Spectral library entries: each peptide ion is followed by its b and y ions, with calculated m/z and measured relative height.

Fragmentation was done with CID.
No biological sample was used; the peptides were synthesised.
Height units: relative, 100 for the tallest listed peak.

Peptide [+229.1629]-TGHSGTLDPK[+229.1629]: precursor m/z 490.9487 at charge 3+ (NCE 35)
{237.168, 8} y2^2
{263.153, 4} b3^2
{294.681, 1} y3^2
{306.669, 3} b4^2
{331.218, 2} b1
{335.180, 5} b5^2
{351.223, 2} y4^2
{376.276, 34} y1
{385.703, 17} b6^2
{388.239, 5} b2
{401.747, 2} y5^2
{430.258, 2} y6^2
{442.245, 17} b7^2
{473.328, 100} y2
{499.759, 46} b8^2
{525.298, 12} b3
{542.303, 1} y8^2
{548.285, 3} b9^2
{588.355, 23} y3
{612.330, 4} b4
{669.352, 2} b5
{701.440, 5} y4
{770.399, 1} b6
{802.487, 2} y5
{998.510, 2} b8

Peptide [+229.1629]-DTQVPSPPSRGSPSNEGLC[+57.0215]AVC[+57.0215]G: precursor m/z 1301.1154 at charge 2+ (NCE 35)
{446.245, 7} b2
{566.206, 1} y5
{574.303, 59} b3
{673.372, 64} b4
{719.878, 1} b12^2
{736.312, 1} y7
{770.425, 5} b5
{811.920, 3} b14^2
{857.457, 27} b6
{868.942, 4} b15^2
{872.891, 2} y17^2
{933.463, 23} b16^2
{954.509, 1} b7
{961.974, 16} b17^2
{964.933, 1} y19^2
{979.397, 1} y9
{1014.467, 3} y20^2
{1018.516, 13} b18^2
{1066.429, 3} y10
{1098.531, 34} b19^2
{1129.020, 2} y22^2
{1134.050, 82} b20^2
{1138.594, 3} b9
{1163.482, 9} y11
{1183.584, 91} b21^2
{1250.514, 3} y12
{1263.599, 11} b22^2
{1351.717, 3} b11
{1438.749, 18} b12
{1463.637, 4} y14
{1550.669, 3} y15
{1622.834, 3} b14
{1647.721, 6} y16
{1736.876, 5} b15
{1744.774, 41} y17
{1831.806, 6} y18
{1865.919, 8} b16
{1922.941, 3} b17
{1928.859, 100} y19

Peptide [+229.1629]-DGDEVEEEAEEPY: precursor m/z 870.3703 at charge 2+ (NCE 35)
{279.134, 40} y2
{345.197, 13} b1
{408.177, 5} y3
{517.246, 2} b3
{537.219, 2} y4
{608.256, 41} y5
{646.288, 2} b4
{737.299, 5} y6
{745.357, 10} b5
{874.399, 2} b6
{995.384, 2} y8
{1003.442, 7} b7
{1132.484, 11} b8
{1203.521, 15} b9
{1332.564, 22} b10
{1395.543, 13} y12
{1461.607, 100} b11

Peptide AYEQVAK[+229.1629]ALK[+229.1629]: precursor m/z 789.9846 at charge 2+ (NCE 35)
{235.108, 3} b2
{364.150, 5} b3
{376.276, 100} y1
{489.360, 27} y2
{492.209, 8} b4
{494.850, 17} y5^2
{510.290, 6} b7^2
{544.384, 17} y6^2
{545.808, 33} b8^2
{560.397, 38} y3
{591.277, 8} b5
{608.413, 49} y7^2
{662.314, 24} b6
{672.934, 44} y8^2
{754.466, 41} y9^2
{917.655, 19} y4
{988.692, 43} y5
{1019.572, 32} b7
{1087.760, 14} y6
{1090.609, 29} b8
{1203.693, 52} b9
{1215.819, 5} y7

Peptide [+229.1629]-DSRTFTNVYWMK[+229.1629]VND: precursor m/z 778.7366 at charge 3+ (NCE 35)
{248.088, 2} y2
{294.669, 2} b3^2
{345.197, 27} b1
{418.727, 2} b5^2
{469.251, 6} b6^2
{511.271, 4} y6^2
{526.272, 41} b7^2
{575.806, 47} b8^2
{588.330, 4} b3
{657.338, 65} b9^2
{704.414, 41} y4
{750.378, 61} b10^2
{815.898, 31} b11^2
{835.455, 55} y5
{836.446, 18} b5
{937.494, 10} b6
{951.990, 4} y13^2
{994.527, 27} b12^2
{995.506, 100} y14^2
{1021.534, 61} y6
{1044.061, 16} b13^2
{1051.537, 12} b7
{1150.605, 14} b8
{1184.597, 27} y7
{1283.666, 6} y8
{1313.669, 16} b9
{1397.708, 4} y9
{1499.748, 4} b10
{1630.789, 2} b11

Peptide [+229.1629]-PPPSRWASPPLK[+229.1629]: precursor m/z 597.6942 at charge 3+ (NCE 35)
{188.642, 3} y1^2
{293.710, 11} y3^2
{342.236, 37} y4^2
{376.276, 40} y1
{382.734, 37} b5^2
{385.752, 3} y5^2
{424.276, 6} b2
{475.774, 11} b6^2
{489.360, 23} y2
{511.293, 23} b7^2
{514.311, 6} y7^2
{521.328, 17} b3
{554.809, 94} b8^2
{586.413, 54} y3
{603.335, 3} b9^2
{608.361, 71} b4
{635.877, 6} y9^2
{651.861, 57} b10^2
{683.465, 71} y4
{684.404, 51} y10^2
{708.404, 23} b11^2
{732.930, 100} y11^2
{764.462, 6} b5
{770.497, 17} y5
{841.534, 9} y6
{1021.578, 6} b7
{1027.614, 11} y7
{1108.610, 9} b8
{1464.852, 3} y11

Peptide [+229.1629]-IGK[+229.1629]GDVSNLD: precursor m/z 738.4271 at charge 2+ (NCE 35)
{343.254, 5} b1
{400.276, 1} b2
{465.295, 69} b5^2
{514.829, 8} b6^2
{558.345, 15} b7^2
{567.304, 4} y9^2
{615.366, 100} b8^2
{671.908, 77} b9^2
{757.534, 2} b3
{929.582, 6} b5
{1028.651, 3} b6
{1076.578, 1} y8
{1115.682, 2} b7
{1133.600, 11} y9
{1229.725, 2} b8

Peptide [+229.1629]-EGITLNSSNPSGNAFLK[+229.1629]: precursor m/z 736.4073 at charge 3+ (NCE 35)
{376.276, 56} y1
{411.258, 2} y5^2
{489.360, 100} y2
{529.318, 17} b3
{531.811, 95} y8^2
{588.832, 15} y9^2
{630.366, 12} b4
{632.348, 7} y10^2
{636.428, 100} y3
{675.864, 7} y11^2
{707.465, 24} y4
{743.450, 20} b5
{821.508, 12} y5
{857.493, 20} b6
{878.530, 17} y6
{944.525, 10} b7
{965.562, 7} y7
{1031.557, 12} b8
{1062.615, 37} y8
{1145.600, 63} b9
{1176.657, 5} y9

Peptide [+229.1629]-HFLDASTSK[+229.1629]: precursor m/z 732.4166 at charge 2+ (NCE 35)
{367.229, 35} b1
{376.276, 12} y1
{463.308, 14} y2
{514.298, 35} b2
{564.355, 13} y3
{627.382, 27} b3
{651.387, 28} y4
{722.425, 100} y5
{742.409, 94} b4
{813.446, 15} b5
{837.452, 41} y6
{900.478, 6} b6
{950.536, 45} y7
{1001.525, 3} b7
{1088.557, 2} b8
{1097.604, 56} y8

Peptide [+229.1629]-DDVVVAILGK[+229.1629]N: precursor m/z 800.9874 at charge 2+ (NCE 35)
{345.197, 20} b1
{460.224, 100} b2
{490.319, 6} y2
{547.340, 36} y3
{559.292, 53} b3
{658.361, 66} b4
{660.424, 38} y4
{734.961, 51} b10^2
{757.429, 61} b5
{773.508, 25} y5
{828.466, 69} b6
{844.545, 42} y6
{941.551, 54} b7
{943.614, 40} y7
{1042.682, 26} y8
{1054.635, 35} b8
{1111.656, 7} b9
{1141.751, 33} y9
{1256.778, 9} y10

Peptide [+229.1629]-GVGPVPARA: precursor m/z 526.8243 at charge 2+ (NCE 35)
{246.156, 1} y2
{287.192, 18} b1
{386.260, 25} b2
{414.246, 16} y4
{443.282, 20} b3
{482.301, 33} b8^2
{540.334, 4} b4
{610.367, 17} y6
{639.403, 100} b5
{667.389, 43} y7
{766.457, 10} y8
{807.493, 12} b7

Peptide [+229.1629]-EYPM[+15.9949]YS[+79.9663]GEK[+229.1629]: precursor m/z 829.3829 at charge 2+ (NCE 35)
{359.213, 49} b1
{365.173, 2} y4^2
{376.276, 68} y1
{505.318, 8} y2
{520.222, 5} y6^2
{522.276, 100} b2
{562.340, 87} y3
{568.748, 2} y7^2
{619.329, 7} b3
{650.280, 4} y8^2
{729.338, 17} y4
{766.364, 56} b4
{892.401, 5} y5
{929.428, 9} b5
{1039.437, 17} y6
{1096.426, 3} b6
{1136.490, 51} y7
{1153.447, 3} b7
{1282.490, 20} b8
{1299.553, 21} y8

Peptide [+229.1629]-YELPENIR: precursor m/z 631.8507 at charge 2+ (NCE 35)
{288.203, 4} y2
{393.234, 22} b1
{402.246, 38} y3
{435.738, 2} y7^2
{522.276, 100} b2
{531.289, 5} y4
{628.341, 6} y5
{635.360, 22} b3
{732.413, 3} b4
{741.425, 48} y6
{861.456, 47} b5
{870.468, 31} y7
{975.498, 36} b6
{1088.583, 22} b7